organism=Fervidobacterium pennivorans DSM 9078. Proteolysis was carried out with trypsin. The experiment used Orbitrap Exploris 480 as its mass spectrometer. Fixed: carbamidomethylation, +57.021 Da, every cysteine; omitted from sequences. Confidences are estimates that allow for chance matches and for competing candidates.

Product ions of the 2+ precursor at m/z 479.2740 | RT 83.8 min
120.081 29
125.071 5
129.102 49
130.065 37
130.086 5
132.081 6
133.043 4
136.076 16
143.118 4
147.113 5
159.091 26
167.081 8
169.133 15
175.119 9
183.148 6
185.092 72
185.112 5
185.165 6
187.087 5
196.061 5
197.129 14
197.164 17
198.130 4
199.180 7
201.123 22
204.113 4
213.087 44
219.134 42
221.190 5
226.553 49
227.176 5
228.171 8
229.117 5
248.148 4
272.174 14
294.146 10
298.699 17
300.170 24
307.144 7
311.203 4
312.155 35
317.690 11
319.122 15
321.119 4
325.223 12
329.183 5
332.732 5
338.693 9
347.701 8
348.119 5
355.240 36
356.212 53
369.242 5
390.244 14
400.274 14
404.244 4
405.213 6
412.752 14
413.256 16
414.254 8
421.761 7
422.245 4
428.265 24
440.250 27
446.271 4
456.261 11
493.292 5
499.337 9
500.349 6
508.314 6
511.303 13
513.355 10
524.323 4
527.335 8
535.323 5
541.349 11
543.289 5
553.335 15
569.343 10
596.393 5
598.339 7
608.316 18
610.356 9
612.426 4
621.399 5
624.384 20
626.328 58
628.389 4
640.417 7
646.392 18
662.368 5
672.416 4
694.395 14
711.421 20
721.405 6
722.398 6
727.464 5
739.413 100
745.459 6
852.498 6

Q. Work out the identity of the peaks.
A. y2 (219.134), y5 (646.392), y6 (745.459), y7²⁺ (421.761), b2 (213.087), b3 (312.155), b4 (440.250), b5 (626.328), b6 (739.413), b7 (852.498), y2-H2O (201.123), y7-H2O²⁺ (412.752), b3-H2O (294.146), b5-H2O (608.316), b6-H2O (721.405), a2 (185.092), a6 (711.421), internal PVK (325.223), internal WLL (413.256), internal KWL (428.265), internal PVKW (511.303), internal VKWL (527.335), internal KWLL (541.349), internal PVKWL (624.384), immonium W (159.091)

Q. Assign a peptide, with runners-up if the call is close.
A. DPVKWLLS - 0.99

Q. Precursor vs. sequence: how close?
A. The theoretical m/z is 479.2738, which gives an error of +0.3 ppm.

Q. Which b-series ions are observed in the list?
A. b2, b3, b4, b5, b6 and b7.